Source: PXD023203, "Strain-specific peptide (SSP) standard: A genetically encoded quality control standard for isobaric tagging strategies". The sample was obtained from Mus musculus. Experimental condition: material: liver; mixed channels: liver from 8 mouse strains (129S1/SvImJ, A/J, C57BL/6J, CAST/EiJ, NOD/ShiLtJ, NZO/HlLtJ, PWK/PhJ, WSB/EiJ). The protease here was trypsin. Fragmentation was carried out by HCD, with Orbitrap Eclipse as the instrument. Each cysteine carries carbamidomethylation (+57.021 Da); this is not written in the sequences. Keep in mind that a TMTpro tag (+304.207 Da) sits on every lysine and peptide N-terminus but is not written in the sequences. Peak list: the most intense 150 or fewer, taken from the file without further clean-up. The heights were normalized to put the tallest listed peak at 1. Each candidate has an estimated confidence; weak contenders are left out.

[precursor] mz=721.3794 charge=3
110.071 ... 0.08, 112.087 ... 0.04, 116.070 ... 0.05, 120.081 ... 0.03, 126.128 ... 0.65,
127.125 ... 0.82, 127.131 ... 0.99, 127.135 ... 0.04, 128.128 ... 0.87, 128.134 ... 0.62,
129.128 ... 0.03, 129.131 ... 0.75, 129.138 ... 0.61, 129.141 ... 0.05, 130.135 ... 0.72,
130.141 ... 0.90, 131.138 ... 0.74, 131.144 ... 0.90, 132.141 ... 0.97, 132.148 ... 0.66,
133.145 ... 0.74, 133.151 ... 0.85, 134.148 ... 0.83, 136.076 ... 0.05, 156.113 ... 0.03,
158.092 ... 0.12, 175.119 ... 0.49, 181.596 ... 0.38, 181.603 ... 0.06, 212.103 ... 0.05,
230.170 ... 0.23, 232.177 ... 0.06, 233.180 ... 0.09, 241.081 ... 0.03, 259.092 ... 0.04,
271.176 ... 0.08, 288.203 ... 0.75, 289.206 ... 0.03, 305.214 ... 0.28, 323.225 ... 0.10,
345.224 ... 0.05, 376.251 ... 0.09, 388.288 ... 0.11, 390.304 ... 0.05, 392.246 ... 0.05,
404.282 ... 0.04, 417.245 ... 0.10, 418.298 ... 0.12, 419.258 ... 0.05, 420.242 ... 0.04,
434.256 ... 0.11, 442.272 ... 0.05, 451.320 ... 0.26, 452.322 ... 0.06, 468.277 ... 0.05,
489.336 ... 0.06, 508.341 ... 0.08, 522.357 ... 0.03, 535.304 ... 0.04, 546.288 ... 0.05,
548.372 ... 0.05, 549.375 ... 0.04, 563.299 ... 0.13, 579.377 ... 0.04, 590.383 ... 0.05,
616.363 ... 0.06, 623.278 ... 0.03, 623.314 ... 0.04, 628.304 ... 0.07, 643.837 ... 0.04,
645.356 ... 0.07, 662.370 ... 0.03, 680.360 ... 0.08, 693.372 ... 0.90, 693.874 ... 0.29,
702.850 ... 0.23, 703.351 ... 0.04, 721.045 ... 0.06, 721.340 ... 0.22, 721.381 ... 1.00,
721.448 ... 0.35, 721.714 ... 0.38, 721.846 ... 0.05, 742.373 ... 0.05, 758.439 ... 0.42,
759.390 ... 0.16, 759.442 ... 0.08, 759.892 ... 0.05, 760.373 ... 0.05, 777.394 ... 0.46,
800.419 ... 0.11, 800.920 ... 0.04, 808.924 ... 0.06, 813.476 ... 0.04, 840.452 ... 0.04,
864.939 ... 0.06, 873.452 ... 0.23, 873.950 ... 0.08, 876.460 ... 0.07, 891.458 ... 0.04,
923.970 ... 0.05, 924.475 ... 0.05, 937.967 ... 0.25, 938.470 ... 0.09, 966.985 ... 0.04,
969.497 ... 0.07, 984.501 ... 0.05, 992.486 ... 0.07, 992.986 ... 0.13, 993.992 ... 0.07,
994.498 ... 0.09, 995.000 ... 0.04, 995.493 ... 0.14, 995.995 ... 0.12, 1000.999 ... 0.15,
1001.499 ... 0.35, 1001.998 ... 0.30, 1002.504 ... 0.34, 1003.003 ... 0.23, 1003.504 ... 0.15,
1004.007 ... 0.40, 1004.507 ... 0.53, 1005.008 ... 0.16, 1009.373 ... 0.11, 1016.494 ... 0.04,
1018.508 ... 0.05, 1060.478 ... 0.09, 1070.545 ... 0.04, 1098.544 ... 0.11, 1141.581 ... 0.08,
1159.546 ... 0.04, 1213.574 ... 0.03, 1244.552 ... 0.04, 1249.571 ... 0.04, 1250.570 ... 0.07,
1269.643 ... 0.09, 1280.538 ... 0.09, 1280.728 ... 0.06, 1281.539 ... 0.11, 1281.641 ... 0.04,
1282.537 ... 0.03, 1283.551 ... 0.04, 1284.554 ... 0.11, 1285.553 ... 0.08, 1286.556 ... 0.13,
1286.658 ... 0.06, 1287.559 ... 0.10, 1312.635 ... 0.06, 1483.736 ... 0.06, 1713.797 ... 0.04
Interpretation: EEVDVQREDLVEEIR
Estimated confidence: firm, 99%
Lower-ranked matches: none close
Calculated mass: 2161.1187 Da
Mass error: -1.1 ppm
Explained intensity: 69%
Backbone bonds with an ion: 11 of 14
From protein: Histidine--tRNA ligase, cytoplasmic (Hars1, Q8C2D1)
Species: Mus musculus
Observed mass: 2161.116 Da
Order not fixed by the main ion series: Q6-D9
Peak assignments:
mz,ion
112.087,immonium R-NH3
126.128,reporter
127.125,reporter
127.131,reporter
127.135,reporter
128.128,reporter
128.134,reporter
129.128,reporter
129.131,reporter
129.138,reporter
129.141,reporter
130.135,reporter
130.141,reporter
131.138,reporter
131.144,reporter
132.141,reporter
132.148,reporter
133.145,reporter
133.151,reporter
134.148,reporter
158.092,y1-NH3
175.119,y1
241.081,internal EE-H2O
259.092,internal EE
271.176,y2-NH3
288.203,y2
289.206,y2 13C
305.214,tag ion
417.245,y3
434.256,b1
535.304,a2
546.288,y4
563.299,b2
643.837,y10^2+
645.356,y5
662.370,b3
693.372,y11^2+
693.874,y11^2+ 13C
702.850,b9^2+
703.351,b9^2+ 13C
721.381,precursor^3+
721.714,precursor^3+ 13C
742.373,y12-NH3^2+
758.439,y6
759.390,b10^2+
759.442,y6 13C
759.892,b10^2+ 13C
777.394,b4
800.419,y13^2+
800.920,y13^2+ 13C
808.924,b11^2+
864.939,y14^2+
876.460,b5
937.967,b13^2+
938.470,b13^2+ 13C
984.501,y8-H2O
1141.581,y9-NH3
1269.643,y10-NH3
1286.658,y10
1483.736,y12-NH3